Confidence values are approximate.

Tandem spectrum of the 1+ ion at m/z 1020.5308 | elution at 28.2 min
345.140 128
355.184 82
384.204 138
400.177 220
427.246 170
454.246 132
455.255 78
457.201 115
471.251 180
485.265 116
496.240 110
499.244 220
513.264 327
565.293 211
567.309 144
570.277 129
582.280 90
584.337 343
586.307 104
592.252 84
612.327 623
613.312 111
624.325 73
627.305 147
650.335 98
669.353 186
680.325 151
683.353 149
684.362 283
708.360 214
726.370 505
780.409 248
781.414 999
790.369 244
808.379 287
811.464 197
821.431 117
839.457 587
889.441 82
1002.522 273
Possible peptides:
#1 IVQDGVGGLY (99%)
Elemental formula: C46H73N11O15; Mass error: -5.1 ppm; Cleavages seen: 8 of 9; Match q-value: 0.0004; Precursor neutral mass: 1019.524 Da; Order not shown by the fragments: I1-V2
Assigned peaks:
| m/z | ion |
|---|---|
| 400.177 | internal VQDG |
| 485.265 | a5 |
| 496.240 | b5-NH3 |
| 513.264 | b5 |
| 565.293 | y6 |
| 584.337 | a6 |
| 612.327 | b6 |
| 669.353 | b7 |
| 680.325 | y7 |
| 708.360 | b8-H2O |
| 726.370 | b8 |
| 790.369 | y8-H2O |
| 808.379 | y8 |
| 811.464 | a9 |
| 839.457 | b9 |
| 889.441 | y9-H2O |
| 1002.522 | prec-H2O |

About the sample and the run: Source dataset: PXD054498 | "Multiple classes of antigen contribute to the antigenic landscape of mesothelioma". The material is from Homo sapiens. Experimental condition: material: pleural effusion cells; clinical group: epithelioid malignant pleural mesothelioma; extract: HLA class I peptides (W6/32 immunoprecipitation). No protease step here; the peptides were measured undigested. Mass spectrometer used: Bruker Daltonics timsTOF series.